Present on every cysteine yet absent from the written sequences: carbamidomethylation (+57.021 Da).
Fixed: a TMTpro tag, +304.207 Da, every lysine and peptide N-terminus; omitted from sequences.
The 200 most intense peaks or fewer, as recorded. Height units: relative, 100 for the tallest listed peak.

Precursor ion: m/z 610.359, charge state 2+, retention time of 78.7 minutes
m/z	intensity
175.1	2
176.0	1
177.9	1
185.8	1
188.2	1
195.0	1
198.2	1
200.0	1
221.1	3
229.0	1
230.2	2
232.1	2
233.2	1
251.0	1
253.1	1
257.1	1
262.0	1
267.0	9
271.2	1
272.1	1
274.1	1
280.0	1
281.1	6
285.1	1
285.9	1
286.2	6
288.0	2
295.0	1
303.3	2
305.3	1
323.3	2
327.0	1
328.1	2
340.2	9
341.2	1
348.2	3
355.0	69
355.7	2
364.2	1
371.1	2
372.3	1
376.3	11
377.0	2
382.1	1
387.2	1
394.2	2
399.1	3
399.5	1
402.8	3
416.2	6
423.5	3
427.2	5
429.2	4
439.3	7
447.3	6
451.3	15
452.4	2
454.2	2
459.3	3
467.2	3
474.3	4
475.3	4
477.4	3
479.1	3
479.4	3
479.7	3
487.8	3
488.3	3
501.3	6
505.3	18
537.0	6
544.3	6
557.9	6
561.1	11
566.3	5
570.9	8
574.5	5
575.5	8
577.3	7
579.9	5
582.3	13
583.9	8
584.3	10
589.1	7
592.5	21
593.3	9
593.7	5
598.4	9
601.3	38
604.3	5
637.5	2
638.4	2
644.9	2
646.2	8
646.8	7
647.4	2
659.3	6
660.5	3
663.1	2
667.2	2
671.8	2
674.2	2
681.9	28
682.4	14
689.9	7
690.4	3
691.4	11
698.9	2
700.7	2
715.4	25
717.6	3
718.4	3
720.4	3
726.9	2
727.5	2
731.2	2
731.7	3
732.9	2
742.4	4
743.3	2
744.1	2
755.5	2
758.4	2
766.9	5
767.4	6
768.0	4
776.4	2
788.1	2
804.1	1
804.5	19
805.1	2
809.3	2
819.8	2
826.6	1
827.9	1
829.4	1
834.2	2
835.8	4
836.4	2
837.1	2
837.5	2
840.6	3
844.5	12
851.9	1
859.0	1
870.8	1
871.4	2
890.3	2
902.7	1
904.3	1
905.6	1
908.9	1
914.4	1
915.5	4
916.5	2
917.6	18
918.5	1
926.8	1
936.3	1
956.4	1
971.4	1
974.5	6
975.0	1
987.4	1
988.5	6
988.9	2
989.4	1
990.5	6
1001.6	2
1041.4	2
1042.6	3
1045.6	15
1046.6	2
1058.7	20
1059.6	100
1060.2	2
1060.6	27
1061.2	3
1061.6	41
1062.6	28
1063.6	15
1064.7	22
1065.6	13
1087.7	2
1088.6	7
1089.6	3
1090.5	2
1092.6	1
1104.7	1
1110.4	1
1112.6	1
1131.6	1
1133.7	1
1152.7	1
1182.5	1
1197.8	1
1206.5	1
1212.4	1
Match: AEWILGAR (confidence 0.99)
Mods: only the fixed ones; Chemical formula: C50[13C]7H91N13[15N]2O14; Matched intensity: 17%; Bond coverage: 7 of 7; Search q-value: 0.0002; From protein: Ferredoxin reductase (KY5_1136c, A0A291Q3V5); Order not fixed by the main ion series: none
Explained peaks:
y3	303.3
a1	348.2
b1	376.3
y4	416.2
b2	505.3
precursor-H2O 2+	601.3
b3	691.4
y6	715.4
b4	804.5
y7	844.5
b5	917.6
b5 13C	918.5
b6	974.5
b7	1045.6
b7 13C	1046.6

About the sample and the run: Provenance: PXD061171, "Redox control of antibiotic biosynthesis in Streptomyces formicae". The biological source of the sample is Streptomyces formicae. Sample details: material: whole-cell biomass; medium: SFM agar; time: 5 days growth. Cleaved with trypsin. Acquisition: CID on Orbitrap Eclipse. The fragment scans are low resolution (about ±0.5 m/z).